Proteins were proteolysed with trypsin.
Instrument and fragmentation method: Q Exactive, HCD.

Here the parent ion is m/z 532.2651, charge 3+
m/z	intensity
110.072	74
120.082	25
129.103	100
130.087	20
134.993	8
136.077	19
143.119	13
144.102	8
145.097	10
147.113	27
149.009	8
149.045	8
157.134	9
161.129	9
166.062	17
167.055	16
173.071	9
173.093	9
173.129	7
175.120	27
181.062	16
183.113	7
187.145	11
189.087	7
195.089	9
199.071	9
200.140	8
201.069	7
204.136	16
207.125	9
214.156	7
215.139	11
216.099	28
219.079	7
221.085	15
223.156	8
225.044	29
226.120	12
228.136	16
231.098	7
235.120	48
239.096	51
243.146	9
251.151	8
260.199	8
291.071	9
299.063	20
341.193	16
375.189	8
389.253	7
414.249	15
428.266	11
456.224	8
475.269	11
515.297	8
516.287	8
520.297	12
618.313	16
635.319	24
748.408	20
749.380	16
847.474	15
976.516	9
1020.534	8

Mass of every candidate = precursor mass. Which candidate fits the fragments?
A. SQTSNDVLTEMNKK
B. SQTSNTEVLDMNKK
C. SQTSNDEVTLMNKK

Best fit: B
Number of matched b and y ions: 4 for A, 8 for B and 4 for C.

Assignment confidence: 99%
Ions assigned: 129.103 = y1-H2O, 130.087 = y1-NH3, 147.113 = y1, 199.071 = b2-NH3, 216.099 = b2, 389.253 = y3, 520.297 = y4, 635.319 = y5, 748.408 = y6, 847.474 = y7, 976.516 = y8